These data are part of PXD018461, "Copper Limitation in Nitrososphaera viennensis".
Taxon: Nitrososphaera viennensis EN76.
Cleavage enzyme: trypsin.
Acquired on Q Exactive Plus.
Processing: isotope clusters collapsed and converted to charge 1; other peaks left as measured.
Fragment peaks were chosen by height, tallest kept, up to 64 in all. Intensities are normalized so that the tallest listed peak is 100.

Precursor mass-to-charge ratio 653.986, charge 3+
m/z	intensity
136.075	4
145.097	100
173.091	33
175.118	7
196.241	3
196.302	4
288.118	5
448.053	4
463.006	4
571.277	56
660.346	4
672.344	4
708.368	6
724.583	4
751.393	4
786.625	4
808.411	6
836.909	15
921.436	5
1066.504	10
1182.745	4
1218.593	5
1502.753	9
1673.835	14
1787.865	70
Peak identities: y1 +R 175.118; y4 +HMQ 571.277; y10++ 672.344; y12++ +SA 751.393; y13++ +N 808.411; y14++ +G 836.909; y15 +D 1787.865; b2 +TA 173.091; b3 +D 288.118; y8-NH3 1066.504; y16-NH3++ 921.436; a2 145.097
Likeliest peptide: TADGNSAIFRLQDHMQR
Confidence in the match: very likely
Molecular formula: C81H130N28O27S
Monoisotopic mass: 1958.9381 Da
Share of listed intensity explained: 82%
Bond coverage: 7 of 16
From protein: Branched-chain-amino-acid aminotransferase (ilvE2, A0A060HII9)
Position in protein: 44-60
Species: Nitrososphaera viennensis
Observed mass: 1958.936 Da
Order not fixed by the main ion series: T1-A2, S6-A7, I8-D13, H14-Q16